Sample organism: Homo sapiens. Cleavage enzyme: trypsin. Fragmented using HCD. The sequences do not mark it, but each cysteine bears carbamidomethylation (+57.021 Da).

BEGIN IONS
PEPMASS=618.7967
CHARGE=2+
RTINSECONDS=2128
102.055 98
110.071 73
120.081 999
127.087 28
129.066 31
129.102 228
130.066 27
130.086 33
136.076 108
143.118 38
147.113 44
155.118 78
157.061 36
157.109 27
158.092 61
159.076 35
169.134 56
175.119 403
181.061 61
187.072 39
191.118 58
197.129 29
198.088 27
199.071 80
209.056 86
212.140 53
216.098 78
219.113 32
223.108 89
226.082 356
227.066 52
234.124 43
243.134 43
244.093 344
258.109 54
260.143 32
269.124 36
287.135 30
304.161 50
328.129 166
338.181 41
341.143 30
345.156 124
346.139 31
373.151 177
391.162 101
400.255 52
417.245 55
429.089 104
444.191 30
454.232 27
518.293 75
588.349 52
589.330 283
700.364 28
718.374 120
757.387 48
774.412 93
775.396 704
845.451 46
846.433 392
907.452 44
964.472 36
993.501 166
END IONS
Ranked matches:
1. ENFAGEATLQ[Deamidated]R: 99%
Chemical formula: C52H81N15O20 | Error: +0.5 ppm | Intensity explained: 70% | Bond coverage: 9 of 10 | Protein's organism: Homo sapiens | Observed mass: 1235.579 Da | Order not shown by the fragments: E1-N2
Annotation:
175.119 y1+
304.161 y2+
417.245 y3+
518.293 y4+
589.330 y5+
718.374 y6+
775.396 y7+
846.433 y8+
993.501 y9+
244.093 b2+
391.162 b3+
157.109 y1-H2O+
158.092 y1-NH3+
287.135 y2-NH3+
700.364 y6-H2O+
757.387 y7-H2O+
226.082 b2-H2O+
227.066 b2-NH3+
373.151 b3-H2O+
444.191 b4-H2O+
102.055 a1+
216.098 a2+
129.066 internal-AG
159.076 internal-GE-CO
187.072 internal-GE
191.118 internal-FA-CO
219.113 internal-FA
243.134 internal-LQ[Deamidated]
258.109 internal-AGE
120.081 immonium F